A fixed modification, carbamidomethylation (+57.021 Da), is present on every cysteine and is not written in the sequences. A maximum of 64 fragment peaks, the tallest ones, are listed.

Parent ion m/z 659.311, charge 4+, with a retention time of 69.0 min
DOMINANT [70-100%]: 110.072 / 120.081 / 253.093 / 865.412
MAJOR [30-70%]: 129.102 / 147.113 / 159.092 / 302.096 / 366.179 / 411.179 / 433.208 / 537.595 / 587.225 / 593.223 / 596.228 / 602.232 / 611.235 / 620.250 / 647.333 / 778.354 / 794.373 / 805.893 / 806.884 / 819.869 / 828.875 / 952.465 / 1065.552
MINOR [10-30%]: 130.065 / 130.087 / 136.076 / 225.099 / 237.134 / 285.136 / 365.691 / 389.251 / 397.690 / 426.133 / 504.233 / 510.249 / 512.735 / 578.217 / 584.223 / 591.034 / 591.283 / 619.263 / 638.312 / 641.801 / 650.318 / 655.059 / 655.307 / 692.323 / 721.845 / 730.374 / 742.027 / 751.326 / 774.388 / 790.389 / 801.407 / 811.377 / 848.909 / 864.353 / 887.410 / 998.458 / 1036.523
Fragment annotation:
147.113  y1
389.251  y3
647.333  y5
794.373  y6
397.690  y6^2+
865.412  y7
433.208  y7^2+
721.845  y12^2+
805.893  y14^2+
537.595  y14^3+
742.027  y19^3+
591.034  y20^4+
411.179  b3
510.249  b4
887.410  b7
512.735  b8^2+
778.354  b13^2+
828.875  b14^2+
129.102  y1-H2O
130.087  y1-NH3
730.374  y6-CH4SO
365.691  y6-CH4SO^2+
801.407  y7-CH4SO
819.869  b14-H2O^2+
655.059  p-NH3^4+
225.099  int. SH
237.134  int. HV
110.072  imm H
120.081  imm F
159.092  imm W
591.283  y20^4+ M+1
655.307  p-NH3^4+ M+1
Peptide matches: {"WSHVTFEHPATFDTLAM(+15.99)EENKK": "99%"}
Chemical formula: C118H172N30O37S | Calculated monoisotopic mass: 2633.2220 Da | Intensity explained: 56% | Observed mass: 2633.215 Da | Order taken from the database: W1-S2, T5-E7, P9-A10, T11-D13, N20-K21

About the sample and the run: Sample organism: Arabidopsis thaliana. Sample details: strain: Columbia-0; genotype: wild type. Protease: trypsin. Data were collected with HCD fragmentation on Q Exactive HF.